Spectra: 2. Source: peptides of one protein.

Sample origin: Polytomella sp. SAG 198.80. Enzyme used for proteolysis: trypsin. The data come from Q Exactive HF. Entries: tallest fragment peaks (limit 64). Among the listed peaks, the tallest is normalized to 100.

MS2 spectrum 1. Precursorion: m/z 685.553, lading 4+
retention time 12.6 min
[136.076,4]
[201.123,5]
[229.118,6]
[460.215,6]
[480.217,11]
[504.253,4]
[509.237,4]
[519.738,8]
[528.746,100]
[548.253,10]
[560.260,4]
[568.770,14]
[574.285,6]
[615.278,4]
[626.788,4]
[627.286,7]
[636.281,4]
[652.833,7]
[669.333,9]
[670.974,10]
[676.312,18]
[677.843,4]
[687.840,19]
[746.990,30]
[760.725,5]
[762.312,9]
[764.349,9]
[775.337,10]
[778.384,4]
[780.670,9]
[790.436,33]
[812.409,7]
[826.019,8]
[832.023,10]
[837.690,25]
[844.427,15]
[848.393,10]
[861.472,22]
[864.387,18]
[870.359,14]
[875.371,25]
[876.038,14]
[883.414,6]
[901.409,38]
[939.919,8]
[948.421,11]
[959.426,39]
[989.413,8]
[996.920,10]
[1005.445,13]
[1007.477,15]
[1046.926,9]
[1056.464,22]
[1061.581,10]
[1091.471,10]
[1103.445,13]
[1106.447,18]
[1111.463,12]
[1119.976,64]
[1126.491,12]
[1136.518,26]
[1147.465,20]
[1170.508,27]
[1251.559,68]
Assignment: IDGNTGGDDRDQMIDEYNRPNSEK (firm, 99%)
Marked peaks:
* 136.08 = immonium Y
* 201.12 = a2
* 229.12 = b2
* 504.25 = y8²⁺
* 560.26 = y9-NH3²⁺
* 568.77 = y9²⁺
* 574.29 = y5
* 615.28 = b7
* 746.99 = y19³⁺
* 780.67 = y20³⁺
* 837.69 = y22³⁺
* 844.43 = y7
* 876.04 = y23³⁺
* 996.92 = y16-NH3²⁺
* 1005.45 = y16²⁺
* 1007.48 = y8
* 1091.47 = y18²⁺
* 1111.46 = y19-NH3²⁺
* 1119.98 = y19²⁺
* 1136.52 = y9
* 1170.51 = y20²⁺
* 1251.56 = y10

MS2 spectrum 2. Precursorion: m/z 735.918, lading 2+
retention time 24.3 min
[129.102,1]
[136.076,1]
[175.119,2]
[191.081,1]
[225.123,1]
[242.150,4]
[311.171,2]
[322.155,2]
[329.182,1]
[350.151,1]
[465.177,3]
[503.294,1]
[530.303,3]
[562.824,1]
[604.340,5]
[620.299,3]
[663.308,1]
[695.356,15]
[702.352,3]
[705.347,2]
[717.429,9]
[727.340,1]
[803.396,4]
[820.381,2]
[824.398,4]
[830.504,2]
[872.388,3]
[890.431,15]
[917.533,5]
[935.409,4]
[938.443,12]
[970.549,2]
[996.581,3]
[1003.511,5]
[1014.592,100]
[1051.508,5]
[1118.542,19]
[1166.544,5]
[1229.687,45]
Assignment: LQSQPSIITGGTLR (firm, 99%)
Marked peaks:
* 175.12 = y1
* 225.12 = b2-NH3
* 242.15 = b2
* 311.17 = b3-H2O
* 329.18 = b3
* 503.29 = y5
* 562.82 = y11-H2O²⁺
* 604.34 = y6
* 717.43 = y7
* 830.50 = y8
* 917.53 = y9
* 996.58 = y10-H2O
* 1014.59 = y10
* 1229.69 = y12

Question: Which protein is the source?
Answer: Uncharacterized protein (PPAR00522_LOCUS17364, A0A7S0YKU7, Polytomella parva).

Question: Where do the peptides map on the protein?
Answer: LQSQPSIITGGTLR (152-165), IDGNTGGDDRDQMIDEYNRPNSEK (513-536).

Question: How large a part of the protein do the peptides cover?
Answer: A total of 38 of 1025 residues (4%).